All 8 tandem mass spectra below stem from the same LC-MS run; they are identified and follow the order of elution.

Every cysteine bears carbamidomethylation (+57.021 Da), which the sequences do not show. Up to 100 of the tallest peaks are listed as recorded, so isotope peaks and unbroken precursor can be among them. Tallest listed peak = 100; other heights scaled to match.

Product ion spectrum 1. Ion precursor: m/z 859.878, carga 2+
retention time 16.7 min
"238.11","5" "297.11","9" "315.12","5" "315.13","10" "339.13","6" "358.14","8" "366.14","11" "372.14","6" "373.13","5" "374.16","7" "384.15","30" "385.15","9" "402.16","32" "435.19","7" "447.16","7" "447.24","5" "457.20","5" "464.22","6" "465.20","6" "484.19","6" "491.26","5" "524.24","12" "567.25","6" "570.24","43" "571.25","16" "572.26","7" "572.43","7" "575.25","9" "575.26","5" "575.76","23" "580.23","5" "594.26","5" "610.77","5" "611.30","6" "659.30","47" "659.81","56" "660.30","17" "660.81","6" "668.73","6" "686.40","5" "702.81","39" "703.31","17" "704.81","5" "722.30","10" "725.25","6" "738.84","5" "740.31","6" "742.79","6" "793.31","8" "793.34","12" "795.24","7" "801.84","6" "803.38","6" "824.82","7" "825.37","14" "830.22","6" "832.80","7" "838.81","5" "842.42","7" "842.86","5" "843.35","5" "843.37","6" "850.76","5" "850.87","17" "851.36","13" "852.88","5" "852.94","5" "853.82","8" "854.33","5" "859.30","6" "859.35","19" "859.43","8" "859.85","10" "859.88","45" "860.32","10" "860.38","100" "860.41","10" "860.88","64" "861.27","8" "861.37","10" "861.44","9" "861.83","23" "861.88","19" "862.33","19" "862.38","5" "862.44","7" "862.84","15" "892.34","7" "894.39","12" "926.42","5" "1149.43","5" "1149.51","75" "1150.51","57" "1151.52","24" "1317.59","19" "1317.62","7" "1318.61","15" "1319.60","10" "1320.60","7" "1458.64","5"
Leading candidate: ENASPAPGTTAEEAMSR
P(correct): 90%
Elemental formula: C68H111N21O29S; Intensity explained: 47%; Backbone bonds with an ion: 8 of 16; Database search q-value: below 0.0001
Marked peaks:
mz,ion
297.11,b3-H2O+
315.13,b3+
374.16,a4+
384.15,b4-H2O+
385.15,b4-H2O+ iso1
402.16,b4+
464.22,y4+
570.24,b6+
571.25,b6+ iso1
572.26,b6+ iso2
575.25,y5-H2O+
575.26,y11++
610.77,y12++
659.30,y13++
659.81,y13++ iso1
660.30,y13++ iso2
702.81,y14++
722.30,y6+
793.34,y7+
825.37,b9+
850.87,p-H2O++
851.36,p-H2O++ iso1
859.88,p++
894.39,y8+
926.42,b10+
1149.51,y11+
1150.51,y11+ iso1
1151.52,y11+ iso2
1317.62,y13+
1458.64,y15-NH3+

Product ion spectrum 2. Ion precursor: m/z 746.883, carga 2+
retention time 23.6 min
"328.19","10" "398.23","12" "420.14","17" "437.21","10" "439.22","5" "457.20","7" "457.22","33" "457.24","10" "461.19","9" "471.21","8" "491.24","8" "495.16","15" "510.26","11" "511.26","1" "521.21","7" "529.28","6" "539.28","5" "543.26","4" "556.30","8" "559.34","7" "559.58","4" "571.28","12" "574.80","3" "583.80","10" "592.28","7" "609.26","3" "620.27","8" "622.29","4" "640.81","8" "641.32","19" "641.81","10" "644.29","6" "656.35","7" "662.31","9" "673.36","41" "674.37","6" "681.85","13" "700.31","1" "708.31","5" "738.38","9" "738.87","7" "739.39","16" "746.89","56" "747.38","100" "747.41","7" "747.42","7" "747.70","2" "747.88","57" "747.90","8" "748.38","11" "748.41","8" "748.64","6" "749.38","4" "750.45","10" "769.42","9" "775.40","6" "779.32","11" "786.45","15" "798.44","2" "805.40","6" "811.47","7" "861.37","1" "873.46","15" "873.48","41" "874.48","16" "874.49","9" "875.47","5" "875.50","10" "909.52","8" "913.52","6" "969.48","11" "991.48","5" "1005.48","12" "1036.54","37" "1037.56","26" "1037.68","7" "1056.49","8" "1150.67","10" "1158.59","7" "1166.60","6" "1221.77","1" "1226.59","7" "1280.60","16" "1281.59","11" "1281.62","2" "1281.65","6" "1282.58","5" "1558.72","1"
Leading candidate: LVDEYSLNAGKQR
P(correct): 99%
Elemental formula: C64H105N19O22; Intensity explained: 43%; Backbone bonds with an ion: 8 of 12; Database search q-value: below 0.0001
Marked peaks:
mz,ion
328.19,b3+
439.22,b4-H2O+
457.24,b4+
495.16,internal-DEYS
510.26,y9-NH3++
559.34,y5+
574.80,y10-NH3++
640.81,y11++
656.35,y6-NH3+
673.36,y6+
674.37,y6+ iso1
738.38,p-NH3++
746.89,p++
747.38,p++ iso1
769.42,y7-NH3+
786.45,y7+
873.48,y8+
874.49,y8+ iso1
1005.48,b9+
1036.54,y9+
1280.60,y11+
1281.59,y11+ iso1

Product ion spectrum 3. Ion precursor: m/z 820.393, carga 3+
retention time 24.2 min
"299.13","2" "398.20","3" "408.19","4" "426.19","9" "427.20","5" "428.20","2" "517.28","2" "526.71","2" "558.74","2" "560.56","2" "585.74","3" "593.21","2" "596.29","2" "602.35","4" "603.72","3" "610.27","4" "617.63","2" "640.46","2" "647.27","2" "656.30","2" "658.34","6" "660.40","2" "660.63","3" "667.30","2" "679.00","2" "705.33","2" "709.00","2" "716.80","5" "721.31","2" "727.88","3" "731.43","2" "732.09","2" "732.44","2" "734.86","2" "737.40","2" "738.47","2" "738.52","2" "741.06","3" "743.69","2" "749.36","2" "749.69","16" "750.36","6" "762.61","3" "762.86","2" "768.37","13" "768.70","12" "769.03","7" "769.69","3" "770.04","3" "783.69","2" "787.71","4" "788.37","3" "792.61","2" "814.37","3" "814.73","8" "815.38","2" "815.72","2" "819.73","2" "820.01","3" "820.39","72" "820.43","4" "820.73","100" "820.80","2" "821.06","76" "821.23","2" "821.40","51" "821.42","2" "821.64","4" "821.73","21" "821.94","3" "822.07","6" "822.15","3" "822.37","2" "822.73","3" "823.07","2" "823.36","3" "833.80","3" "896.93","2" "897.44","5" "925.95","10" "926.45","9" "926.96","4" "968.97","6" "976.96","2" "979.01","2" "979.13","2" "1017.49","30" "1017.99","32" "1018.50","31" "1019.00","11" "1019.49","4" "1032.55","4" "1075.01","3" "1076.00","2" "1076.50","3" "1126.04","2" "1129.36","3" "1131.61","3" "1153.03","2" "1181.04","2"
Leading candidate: VGGPDPSGPQDHPSVSSQQLGSGLR
P(correct): 90%
Elemental formula: C102H163N33O38; Intensity explained: 68%; Backbone bonds with an ion: 11 of 24; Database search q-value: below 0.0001
Marked peaks:
mz,ion
398.20,a5+
408.19,b5-H2O+
426.19,b5+
427.20,b5+ iso1
428.20,b5+ iso2
602.35,y6+
610.27,b7+
658.34,y13++
667.30,b8+
705.33,b15-H2O++
749.36,y22+++
768.37,y23+++
768.70,y23+++ iso1
769.03,y23+++ iso2
814.73,p-NH3+++
820.39,p+++
820.73,p+++ iso1
821.06,p+++ iso2
821.40,p+++ iso3
968.97,y19++
976.96,b20-H2O++
1017.49,y20++
1017.99,y20++ iso1
1018.50,y20++ iso2
1019.00,y20++ iso3
1032.55,y10+
1075.01,y21++
1131.61,y11+

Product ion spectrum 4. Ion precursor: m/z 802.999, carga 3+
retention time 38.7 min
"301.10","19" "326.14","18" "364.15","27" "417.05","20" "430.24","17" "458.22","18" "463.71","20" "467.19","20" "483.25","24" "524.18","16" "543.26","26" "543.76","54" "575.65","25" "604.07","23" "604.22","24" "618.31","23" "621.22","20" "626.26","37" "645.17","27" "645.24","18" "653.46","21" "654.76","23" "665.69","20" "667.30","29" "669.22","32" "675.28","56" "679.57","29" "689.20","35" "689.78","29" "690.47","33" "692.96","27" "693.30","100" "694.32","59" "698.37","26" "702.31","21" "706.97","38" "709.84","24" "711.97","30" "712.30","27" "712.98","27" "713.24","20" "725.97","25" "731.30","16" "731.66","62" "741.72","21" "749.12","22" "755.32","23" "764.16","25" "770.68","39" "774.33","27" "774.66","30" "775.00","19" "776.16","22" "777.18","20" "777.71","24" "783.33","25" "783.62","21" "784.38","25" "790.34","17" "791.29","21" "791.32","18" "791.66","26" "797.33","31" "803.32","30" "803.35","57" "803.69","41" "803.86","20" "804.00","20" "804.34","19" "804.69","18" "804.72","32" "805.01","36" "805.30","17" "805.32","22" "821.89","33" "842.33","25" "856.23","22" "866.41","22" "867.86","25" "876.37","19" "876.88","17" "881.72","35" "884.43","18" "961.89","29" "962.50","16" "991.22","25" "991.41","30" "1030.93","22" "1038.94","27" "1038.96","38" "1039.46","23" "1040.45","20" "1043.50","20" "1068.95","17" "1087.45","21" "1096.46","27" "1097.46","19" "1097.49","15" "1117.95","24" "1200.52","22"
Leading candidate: SEGGPGGNWYAMDNSGEHVTWR
P(correct): 90%
Elemental formula: C103H143N31O35S; Intensity explained: 21%; Backbone bonds with an ion: 9 of 21; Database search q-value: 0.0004
Marked peaks:
mz,ion
467.19,b6-H2O+
543.26,y9++
693.30,y12-NH3++
698.37,y5+
711.97,y19+++
712.30,y19+++ iso1
774.33,y13-H2O++
783.33,y13++
797.33,p-NH3+++
842.33,b9+
866.41,y7-H2O+
867.86,y14-NH3++
876.37,y14++
884.43,y7+
961.89,y16++
1038.96,y18++
1039.46,y18++ iso1
1087.45,y20-NH3++
1200.52,y10+

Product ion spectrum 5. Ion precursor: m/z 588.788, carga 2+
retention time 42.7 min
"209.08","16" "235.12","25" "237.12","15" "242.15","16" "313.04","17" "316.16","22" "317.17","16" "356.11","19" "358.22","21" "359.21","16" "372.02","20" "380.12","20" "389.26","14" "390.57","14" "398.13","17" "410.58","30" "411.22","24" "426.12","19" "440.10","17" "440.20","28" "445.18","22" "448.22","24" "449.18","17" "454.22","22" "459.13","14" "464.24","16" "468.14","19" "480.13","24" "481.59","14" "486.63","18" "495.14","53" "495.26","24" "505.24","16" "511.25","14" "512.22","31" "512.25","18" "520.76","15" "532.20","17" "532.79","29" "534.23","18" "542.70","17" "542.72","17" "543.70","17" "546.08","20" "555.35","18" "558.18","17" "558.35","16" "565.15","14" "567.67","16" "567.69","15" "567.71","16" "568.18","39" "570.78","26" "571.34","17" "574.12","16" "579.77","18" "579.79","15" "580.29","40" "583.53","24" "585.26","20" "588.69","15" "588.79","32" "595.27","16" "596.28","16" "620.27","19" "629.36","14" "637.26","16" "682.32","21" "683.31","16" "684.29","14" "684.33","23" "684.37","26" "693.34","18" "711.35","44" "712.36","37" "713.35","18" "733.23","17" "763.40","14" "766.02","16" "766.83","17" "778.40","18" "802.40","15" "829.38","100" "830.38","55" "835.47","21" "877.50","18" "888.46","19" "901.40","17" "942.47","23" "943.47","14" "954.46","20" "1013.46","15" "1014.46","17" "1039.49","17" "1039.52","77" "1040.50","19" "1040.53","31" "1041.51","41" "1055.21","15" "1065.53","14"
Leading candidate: HPIFSFWDK
P(correct): 99%
Elemental formula: C59H77N13O13; Intensity explained: 26%; Backbone bonds with an ion: 5 of 8; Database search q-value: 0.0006
Marked peaks:
mz,ion
235.12,b2+
448.22,y3+
495.26,b4+
511.25,y8-H2O++
579.79,p-H2O++
580.29,p-NH3++
588.79,p++
682.32,y5+
711.35,b6-H2O+
712.36,b6-H2O+ iso1
829.38,y6+
830.38,y6+ iso1
942.47,y7+
943.47,y7+ iso1
1039.52,y8+
1040.53,y8+ iso1

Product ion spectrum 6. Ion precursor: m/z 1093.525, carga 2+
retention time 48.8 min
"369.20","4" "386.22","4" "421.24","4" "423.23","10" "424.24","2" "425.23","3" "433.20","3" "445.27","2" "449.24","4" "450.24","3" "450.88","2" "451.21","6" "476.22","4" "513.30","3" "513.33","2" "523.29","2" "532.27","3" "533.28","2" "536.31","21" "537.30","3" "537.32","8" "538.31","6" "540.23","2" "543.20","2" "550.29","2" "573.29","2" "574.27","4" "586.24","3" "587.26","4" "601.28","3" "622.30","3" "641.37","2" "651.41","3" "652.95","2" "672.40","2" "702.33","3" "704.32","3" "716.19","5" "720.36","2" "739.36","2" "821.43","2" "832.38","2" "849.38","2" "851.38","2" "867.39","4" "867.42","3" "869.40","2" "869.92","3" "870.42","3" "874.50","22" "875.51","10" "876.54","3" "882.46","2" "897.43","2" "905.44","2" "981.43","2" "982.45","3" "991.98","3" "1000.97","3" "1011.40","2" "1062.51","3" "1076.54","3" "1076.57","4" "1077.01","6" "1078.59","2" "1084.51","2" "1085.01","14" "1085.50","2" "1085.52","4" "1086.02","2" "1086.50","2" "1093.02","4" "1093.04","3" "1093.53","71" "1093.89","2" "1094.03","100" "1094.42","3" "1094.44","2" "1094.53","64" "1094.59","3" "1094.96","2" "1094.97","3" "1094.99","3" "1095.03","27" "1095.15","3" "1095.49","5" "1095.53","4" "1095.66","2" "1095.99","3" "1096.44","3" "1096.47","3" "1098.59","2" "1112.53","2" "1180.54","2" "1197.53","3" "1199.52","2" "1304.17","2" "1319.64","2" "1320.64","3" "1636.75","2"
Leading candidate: VSYVTSTENESDPQILTFR
P(correct): 99%
Elemental formula: C95H148N24O35; Intensity explained: 63%; Backbone bonds with an ion: 9 of 18; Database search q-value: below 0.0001
Marked peaks:
mz,ion
421.24,a4+
423.23,y3+
424.24,y3+ iso1
449.24,b4+
451.21,internal-SYVT
532.27,b5-H2O+
536.31,y4+
537.32,y4+ iso1
550.29,b5+
720.36,b7-H2O+
849.38,b8-H2O+
867.42,b8+
869.40,y15++
874.50,y7+
875.51,y7+ iso1
981.43,b9+
991.98,y17-NH3++
1076.57,y9+
1084.51,p-H2O++
1085.01,p-NH3++
1085.52,p-NH3++ iso1
1086.02,p-NH3++ iso2
1093.53,p++
1094.03,p++ iso1
1094.53,p++ iso2
1197.53,b11+
1319.64,y11+
1320.64,y11+ iso1
1636.75,y14+

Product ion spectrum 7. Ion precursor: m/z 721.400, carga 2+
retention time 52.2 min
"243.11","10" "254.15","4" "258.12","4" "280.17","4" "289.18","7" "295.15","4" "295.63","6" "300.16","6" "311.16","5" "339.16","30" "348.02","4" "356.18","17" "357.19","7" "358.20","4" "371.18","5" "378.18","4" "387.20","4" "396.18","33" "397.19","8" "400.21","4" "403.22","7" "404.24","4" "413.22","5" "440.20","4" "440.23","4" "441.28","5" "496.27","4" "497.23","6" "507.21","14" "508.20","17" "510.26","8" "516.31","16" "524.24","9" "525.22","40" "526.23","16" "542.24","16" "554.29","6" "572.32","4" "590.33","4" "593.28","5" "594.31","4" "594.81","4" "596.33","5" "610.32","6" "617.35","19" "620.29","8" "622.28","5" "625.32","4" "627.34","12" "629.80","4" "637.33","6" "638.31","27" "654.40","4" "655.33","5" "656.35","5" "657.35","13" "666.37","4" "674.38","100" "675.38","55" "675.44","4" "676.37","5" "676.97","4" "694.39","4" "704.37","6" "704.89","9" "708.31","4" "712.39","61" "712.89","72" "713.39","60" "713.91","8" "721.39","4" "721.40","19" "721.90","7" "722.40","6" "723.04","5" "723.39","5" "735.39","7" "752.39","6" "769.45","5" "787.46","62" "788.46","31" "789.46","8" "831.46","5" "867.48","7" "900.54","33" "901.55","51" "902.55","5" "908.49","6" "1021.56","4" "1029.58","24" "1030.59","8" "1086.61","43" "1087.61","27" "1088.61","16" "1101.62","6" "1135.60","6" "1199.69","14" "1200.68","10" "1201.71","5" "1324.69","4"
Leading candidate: QNLGELIGTLNAAK
P(correct): 99%
Elemental formula: C62H108N18O21; Intensity explained: 67%; Backbone bonds with an ion: 10 of 13; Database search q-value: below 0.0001
Marked peaks:
mz,ion
243.11,b2+
289.18,y3+
339.16,b3-NH3+
396.18,b4-NH3+
397.19,b4-NH3+ iso1
403.22,y4+
516.31,y5+
524.24,b5-H2O+
525.22,b5-NH3+
526.23,b5-NH3+ iso1
617.35,y6+
627.34,a6+
637.33,b6-H2O+
638.31,b6-NH3+
655.33,b6+
657.35,y7-NH3+
674.38,y7+
675.38,y7+ iso1
712.39,p-H2O++
712.89,p-NH3++
713.39,p-NH3++ iso1
769.45,y8-H2O+
787.46,y8+
788.46,y8+ iso1
789.46,y8+ iso2
900.54,y9+
1021.56,b10-H2O+
1029.58,y10+
1030.59,y10+ iso1
1086.61,y11+
1087.61,y11+ iso1
1088.61,y11+ iso2
1135.60,b11-H2O+
1199.69,y12+
1200.68,y12+ iso1

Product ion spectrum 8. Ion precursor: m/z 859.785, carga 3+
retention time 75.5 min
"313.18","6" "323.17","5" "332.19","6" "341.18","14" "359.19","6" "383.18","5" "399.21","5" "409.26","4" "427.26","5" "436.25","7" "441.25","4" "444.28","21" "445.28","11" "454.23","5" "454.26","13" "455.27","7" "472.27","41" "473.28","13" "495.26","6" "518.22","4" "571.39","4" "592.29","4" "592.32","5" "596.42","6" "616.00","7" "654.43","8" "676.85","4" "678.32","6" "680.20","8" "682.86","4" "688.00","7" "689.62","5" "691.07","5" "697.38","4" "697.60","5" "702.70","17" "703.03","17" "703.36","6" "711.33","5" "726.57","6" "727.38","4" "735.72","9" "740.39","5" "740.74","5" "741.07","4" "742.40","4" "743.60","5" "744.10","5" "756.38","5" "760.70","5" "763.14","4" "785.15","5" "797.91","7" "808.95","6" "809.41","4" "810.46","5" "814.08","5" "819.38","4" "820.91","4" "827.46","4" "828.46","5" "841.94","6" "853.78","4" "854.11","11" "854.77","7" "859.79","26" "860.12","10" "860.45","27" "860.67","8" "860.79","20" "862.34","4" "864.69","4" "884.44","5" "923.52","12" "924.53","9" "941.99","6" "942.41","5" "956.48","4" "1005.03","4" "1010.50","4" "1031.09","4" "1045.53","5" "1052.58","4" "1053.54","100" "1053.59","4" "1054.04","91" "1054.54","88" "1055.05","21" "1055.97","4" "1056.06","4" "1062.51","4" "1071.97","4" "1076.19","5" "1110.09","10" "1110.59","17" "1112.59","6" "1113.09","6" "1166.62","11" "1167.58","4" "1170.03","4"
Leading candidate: TGSLLPQLSDITHYQPGDLGLVPR
P(correct): 90%
Elemental formula: C115H185N31O36; Intensity explained: 62%; Backbone bonds with an ion: 8 of 23; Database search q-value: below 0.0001
Marked peaks:
mz,ion
341.18,b4-H2O+
359.19,b4+
444.28,a5+
445.28,a5+ iso1
454.26,b5-H2O+
455.27,b5-H2O+ iso1
472.27,b5+
473.28,b5+ iso1
654.43,y6+
697.38,b7+
810.46,b8+
853.78,p-H2O+++
854.11,p-NH3+++
859.79,p+++
860.12,p+++ iso1
860.45,p+++ iso2
860.79,p+++ iso3
884.44,y16++
923.52,y9+
924.53,y9+ iso1
1005.03,y18++
1010.50,b19-NH3++
1053.54,y19++
1054.04,y19++ iso1
1054.54,y19++ iso2
1055.05,y19++ iso3
1110.09,y20++
1110.59,y20++ iso1
1166.62,y21++

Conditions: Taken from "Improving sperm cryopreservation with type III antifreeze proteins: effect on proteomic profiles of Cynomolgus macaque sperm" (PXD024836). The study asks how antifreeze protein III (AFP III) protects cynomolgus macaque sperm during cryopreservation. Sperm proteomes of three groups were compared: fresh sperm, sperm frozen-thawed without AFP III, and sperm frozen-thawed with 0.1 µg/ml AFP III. Washed sperm were sonicated in lysis buffer, and protein was quantified by BCA and digested with trypsin. Peptides were separated on a 25 cm C18 column with a nanoElute UHPLC and analysed label-free on a timsTOF Pro in PASEF mode. Conditions of this sample: organism: Macaca fascicularis; material: sperm. Protease for the digest: trypsin. The mass spectrometer used for acquisition was timsTOF Pro.